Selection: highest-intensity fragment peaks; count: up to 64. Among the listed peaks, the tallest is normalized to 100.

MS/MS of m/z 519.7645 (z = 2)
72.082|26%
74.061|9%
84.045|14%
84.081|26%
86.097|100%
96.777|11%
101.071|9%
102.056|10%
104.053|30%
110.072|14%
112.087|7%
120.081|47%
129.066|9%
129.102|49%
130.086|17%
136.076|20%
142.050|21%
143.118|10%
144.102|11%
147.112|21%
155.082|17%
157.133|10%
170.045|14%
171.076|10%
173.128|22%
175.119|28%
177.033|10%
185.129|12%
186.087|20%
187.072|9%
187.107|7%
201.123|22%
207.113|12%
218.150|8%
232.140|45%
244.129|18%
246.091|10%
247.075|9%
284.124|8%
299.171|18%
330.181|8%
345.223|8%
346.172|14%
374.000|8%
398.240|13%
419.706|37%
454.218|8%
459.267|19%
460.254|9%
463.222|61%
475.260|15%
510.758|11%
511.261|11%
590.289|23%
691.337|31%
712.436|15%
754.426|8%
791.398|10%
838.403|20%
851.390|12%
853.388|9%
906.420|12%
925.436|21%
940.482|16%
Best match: ISFTDKDGR
Certainty: 0.99
Alternative assignments: nothing close
PTMs: none
Monoisotopic mass: 1037.5142 Da
Cleavage: one end was not made by the enzyme
Order not fixed by the main ion series: K6-D7
Peak annotations: [(74.061, "immonium T"), (84.081, "immonium K-NH3"), (86.097, "immonium L/I"), (112.087, "immonium R-NH3"), (120.081, "immonium F"), (173.128, "a2"), (175.119, "y1"), (201.123, "b2"), (232.140, "y2"), (244.129, "int(DK)"), (330.181, "b3-H2O"), (346.172, "y6 2+"), (419.706, "y7 2+"), (454.218, "y8-H2O 2+"), (463.222, "y8 2+"), (475.260, "y4"), (510.758, "parent-H2O 2+"), (511.261, "parent-H2O 2+ 13C"), (590.289, "y5"), (691.337, "y6"), (838.403, "y7"), (925.436, "y8")]

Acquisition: Proteolytic enzyme: trypsin. Spectra were recorded on Q Exactive using HCD fragmentation.